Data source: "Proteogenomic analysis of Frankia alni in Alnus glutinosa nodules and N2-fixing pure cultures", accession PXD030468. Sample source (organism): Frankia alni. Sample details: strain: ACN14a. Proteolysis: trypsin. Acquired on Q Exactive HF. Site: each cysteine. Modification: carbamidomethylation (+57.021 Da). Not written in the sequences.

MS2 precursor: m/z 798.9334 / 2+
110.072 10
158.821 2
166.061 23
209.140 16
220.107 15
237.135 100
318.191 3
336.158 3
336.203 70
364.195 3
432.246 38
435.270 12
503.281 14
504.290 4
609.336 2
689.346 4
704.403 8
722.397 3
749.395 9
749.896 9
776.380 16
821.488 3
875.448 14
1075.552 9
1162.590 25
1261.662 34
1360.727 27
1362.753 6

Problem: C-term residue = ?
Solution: K (lysine).

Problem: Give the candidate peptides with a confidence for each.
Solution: VHVVSSLVSGEAPSTK
Reliability: near certain
Other contenders: none

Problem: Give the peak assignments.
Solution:
- Imm-H, 110.072
- a2, 209.140
- b2, 237.135
- b3-H2O, 318.191
- b3, 336.203
- y4, 432.246
- b4, 435.270
- y5, 503.281
- b5-H2O, 504.290
- b6, 609.336
- y7, 689.346
- b7-H2O, 704.403
- y15++, 749.395
- y15++ isotope, 749.896
- y8, 776.380
- b8, 821.488
- y9, 875.448
- y11, 1075.552
- y12, 1162.590
- y13, 1261.662
- y14, 1360.727

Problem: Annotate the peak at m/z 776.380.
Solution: The peak at m/z 776.380 is the ion y8, which here means the last 8 residues (SGEAPSTK), charge 1+.

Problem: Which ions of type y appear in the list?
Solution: y4, y5, y7, y8, y9, y11, y12, y13, y14 and y15.

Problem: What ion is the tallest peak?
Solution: The signal at m/z 237.135 is annotated b2: the first 2 residues (VH), charge 1+.